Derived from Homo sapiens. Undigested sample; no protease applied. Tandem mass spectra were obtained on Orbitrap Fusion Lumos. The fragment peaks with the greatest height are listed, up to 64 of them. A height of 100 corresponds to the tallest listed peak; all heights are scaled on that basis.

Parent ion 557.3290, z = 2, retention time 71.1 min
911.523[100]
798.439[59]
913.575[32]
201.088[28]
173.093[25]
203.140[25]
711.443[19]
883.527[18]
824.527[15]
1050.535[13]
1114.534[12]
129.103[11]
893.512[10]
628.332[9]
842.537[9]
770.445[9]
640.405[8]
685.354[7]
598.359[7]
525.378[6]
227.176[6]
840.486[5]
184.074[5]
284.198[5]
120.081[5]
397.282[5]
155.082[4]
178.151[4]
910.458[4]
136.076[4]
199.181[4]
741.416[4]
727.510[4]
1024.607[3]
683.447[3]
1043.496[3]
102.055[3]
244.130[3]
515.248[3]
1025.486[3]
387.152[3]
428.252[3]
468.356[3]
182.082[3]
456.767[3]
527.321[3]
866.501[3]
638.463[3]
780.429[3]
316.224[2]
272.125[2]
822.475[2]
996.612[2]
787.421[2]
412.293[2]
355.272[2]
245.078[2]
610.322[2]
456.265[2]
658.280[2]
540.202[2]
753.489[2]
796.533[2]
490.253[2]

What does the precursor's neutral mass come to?
1112.643 Da = 2 × (m/z − 1.00728).

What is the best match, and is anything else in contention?
AEADKIGLLLA (prob. 0.99)

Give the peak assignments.
911.52 -> b9 | 798.44 -> b8 | 913.58 -> y9 | 201.09 -> b2 | 173.09 -> a2 | 203.14 -> y2 | 883.53 -> a9 | 824.53 -> y8-H2O | 893.51 -> b9-H2O | 628.33 -> b6 | 842.54 -> y8 | 770.45 -> a8 | 685.35 -> b7 | 227.18 -> internal LL | 284.20 -> internal IGL | 397.28 -> internal IGLL | 199.18 -> internal LL-CO | 727.51 -> y7 | 1024.61 -> b10 | 102.06 -> Imm-E | 244.13 -> a3 | 515.25 -> b5 | 387.15 -> b4 | 428.25 -> internal ADKI | 780.43 -> b8-H2O | 316.22 -> y3 | 272.13 -> b3 | 996.61 -> a10 | 412.29 -> internal KIGL | 610.32 -> b6-H2O | 456.27 -> b9^2